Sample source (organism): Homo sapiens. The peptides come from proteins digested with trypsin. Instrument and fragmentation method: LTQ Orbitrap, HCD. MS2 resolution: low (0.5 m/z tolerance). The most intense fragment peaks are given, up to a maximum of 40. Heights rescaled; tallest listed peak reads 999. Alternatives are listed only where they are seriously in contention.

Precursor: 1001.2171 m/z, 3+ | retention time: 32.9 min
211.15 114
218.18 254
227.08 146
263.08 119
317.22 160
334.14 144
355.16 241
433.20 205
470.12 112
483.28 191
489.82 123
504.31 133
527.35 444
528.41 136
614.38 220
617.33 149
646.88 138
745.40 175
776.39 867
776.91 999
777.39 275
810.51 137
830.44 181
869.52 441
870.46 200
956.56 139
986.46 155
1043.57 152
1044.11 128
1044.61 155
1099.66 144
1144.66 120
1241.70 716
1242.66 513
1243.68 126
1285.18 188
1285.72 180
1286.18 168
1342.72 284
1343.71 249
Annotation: y2 (218.18); y3 (317.22); y5 (527.35); y6 (614.38); y9 (869.52); y10 (956.56); y11 (1043.57); y12 (1144.66); y13 (1241.70); y21^2 (1044.11); y25^2 (1285.18); b4 (433.20); b15^2 (830.44); y14 or y26^2 (1342.72); y5 isotope (528.41); y13 isotope (1242.66)
Possible identities: {"VAFDPEQKPLHGVLKTPTSSPASSPLVAK": "99%"}
PTMs: none
Formula: C136H221N35O41
Theoretical neutral mass: 3000.6284 Da
Error: +0.3 ppm
Matched intensity: 44%
Species: Homo sapiens
Neutral mass: 3000.629 Da